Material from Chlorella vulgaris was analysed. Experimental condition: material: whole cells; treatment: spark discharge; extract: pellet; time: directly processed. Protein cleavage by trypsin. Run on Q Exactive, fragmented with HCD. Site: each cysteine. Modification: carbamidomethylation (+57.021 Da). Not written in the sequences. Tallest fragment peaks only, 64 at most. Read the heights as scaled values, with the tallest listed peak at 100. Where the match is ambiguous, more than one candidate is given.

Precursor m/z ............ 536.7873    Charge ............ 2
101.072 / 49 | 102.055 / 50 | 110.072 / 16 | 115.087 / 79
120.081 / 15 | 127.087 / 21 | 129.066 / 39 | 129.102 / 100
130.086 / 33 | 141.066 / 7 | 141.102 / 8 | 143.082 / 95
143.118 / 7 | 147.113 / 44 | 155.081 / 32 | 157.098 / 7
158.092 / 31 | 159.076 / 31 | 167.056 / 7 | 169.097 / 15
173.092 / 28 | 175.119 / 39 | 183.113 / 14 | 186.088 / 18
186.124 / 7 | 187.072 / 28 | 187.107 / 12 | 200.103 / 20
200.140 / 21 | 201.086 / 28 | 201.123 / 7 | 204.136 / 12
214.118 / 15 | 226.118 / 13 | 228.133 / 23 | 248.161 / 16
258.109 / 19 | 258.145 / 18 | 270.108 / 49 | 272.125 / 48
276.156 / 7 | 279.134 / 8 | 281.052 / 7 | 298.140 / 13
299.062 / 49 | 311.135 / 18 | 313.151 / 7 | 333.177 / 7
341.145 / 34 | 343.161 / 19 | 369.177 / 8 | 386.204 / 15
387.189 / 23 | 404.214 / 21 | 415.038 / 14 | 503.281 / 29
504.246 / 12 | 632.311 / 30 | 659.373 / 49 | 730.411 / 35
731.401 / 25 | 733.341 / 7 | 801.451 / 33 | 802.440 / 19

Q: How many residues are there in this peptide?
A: 11 residues long.

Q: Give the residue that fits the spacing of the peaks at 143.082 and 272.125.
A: The residue matching the gap of 129.043 is glutamate (E), residue mass 129.043.

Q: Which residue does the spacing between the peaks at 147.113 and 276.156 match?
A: Subtraction gives 129.043, which matches the residue mass of glutamate (E) (129.043).

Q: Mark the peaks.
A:
147.113  y1
276.156  y2
404.214  y3
503.281  y4
659.373  y6
730.411  y7
801.451  y8
143.082  b2
272.125  b3
343.161  b4
129.102  y1-H2O
130.086  y1-NH3
258.145  y2-H2O
386.204  y3-H2O
387.189  y3-NH3
115.087  a2
200.103  internal-AAG
228.133  internal-AGV
101.072  immonium Q
102.055  immonium E

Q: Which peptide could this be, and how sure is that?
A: AAEAAGVVQEK (99%)

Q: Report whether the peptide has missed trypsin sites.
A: None present.

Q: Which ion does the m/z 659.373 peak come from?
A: For m/z 659.373, the assignment is y6: the last 6 residues (GVVQEK), charge 1+.